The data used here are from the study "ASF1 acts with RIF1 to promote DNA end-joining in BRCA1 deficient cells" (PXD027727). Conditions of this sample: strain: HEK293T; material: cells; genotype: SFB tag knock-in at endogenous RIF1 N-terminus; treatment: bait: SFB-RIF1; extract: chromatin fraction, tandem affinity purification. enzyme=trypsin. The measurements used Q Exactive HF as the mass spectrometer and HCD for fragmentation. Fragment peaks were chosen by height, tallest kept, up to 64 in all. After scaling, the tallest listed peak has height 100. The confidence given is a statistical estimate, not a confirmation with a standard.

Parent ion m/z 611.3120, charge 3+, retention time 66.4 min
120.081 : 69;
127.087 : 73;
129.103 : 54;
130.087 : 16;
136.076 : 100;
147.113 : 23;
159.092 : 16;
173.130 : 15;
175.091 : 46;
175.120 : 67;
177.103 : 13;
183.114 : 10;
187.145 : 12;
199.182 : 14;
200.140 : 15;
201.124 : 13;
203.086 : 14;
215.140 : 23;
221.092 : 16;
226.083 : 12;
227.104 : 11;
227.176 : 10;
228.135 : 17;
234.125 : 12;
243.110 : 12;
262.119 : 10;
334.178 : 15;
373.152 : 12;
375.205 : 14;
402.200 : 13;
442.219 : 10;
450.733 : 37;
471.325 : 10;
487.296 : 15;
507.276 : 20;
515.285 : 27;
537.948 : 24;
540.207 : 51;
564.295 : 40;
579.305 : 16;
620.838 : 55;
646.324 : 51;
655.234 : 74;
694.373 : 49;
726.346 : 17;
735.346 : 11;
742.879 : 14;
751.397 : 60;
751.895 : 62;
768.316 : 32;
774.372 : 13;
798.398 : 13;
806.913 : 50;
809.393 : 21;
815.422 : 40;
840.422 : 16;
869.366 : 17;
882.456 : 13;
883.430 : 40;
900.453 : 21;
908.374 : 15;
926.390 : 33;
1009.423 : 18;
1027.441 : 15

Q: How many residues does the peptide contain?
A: It has 15 residues.

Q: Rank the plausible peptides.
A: AMQNFLNLPEVERDR (confidence 99%)

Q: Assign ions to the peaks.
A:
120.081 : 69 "immonium F";
127.087 : 73 "?";
129.103 : 54 "?";
130.087 : 16 "?";
136.076 : 100 "?";
147.113 : 23 "?";
159.092 : 16 "?";
173.130 : 15 "?";
175.091 : 46 "a2";
175.120 : 67 "y1";
177.103 : 13 "?";
183.114 : 10 "?";
187.145 : 12 "?";
199.182 : 14 "?";
200.140 : 15 "?";
201.124 : 13 "?";
203.086 : 14 "b2";
215.140 : 23 "?";
221.092 : 16 "?";
226.083 : 12 "?";
227.104 : 11 "?";
227.176 : 10 "?";
228.135 : 17 "?";
234.125 : 12 "?";
243.110 : 12 "?";
262.119 : 10 "?";
334.178 : 15 "?";
373.152 : 12 "?";
375.205 : 14 "NFL internal";
402.200 : 13 "y6^2";
442.219 : 10 "y7-NH3^2";
450.733 : 37 "y7^2";
471.325 : 10 "?";
487.296 : 15 "?";
507.276 : 20 "y8^2";
515.285 : 27 "?";
537.948 : 24 "?";
540.207 : 51 "?";
564.295 : 40 "y9^2";
579.305 : 16 "?";
620.838 : 55 "y10^2";
646.324 : 51 "?";
655.234 : 74 "?";
694.373 : 49 "y11^2";
726.346 : 17 "PEVERD internal";
735.346 : 11 "?";
742.879 : 14 "y12-NH3^2";
751.397 : 60 "y12^2";
751.895 : 62 "y12^2+i";
768.316 : 32 "?";
774.372 : 13 "?";
798.398 : 13 "?";
806.913 : 50 "y13-NH3^2";
809.393 : 21 "?";
815.422 : 40 "y13^2";
840.422 : 16 "?";
869.366 : 17 "?";
882.456 : 13 "y7-H2O";
883.430 : 40 "y7-NH3";
900.453 : 21 "y7";
908.374 : 15 "?";
926.390 : 33 "?";
1009.423 : 18 "?";
1027.441 : 15 "?"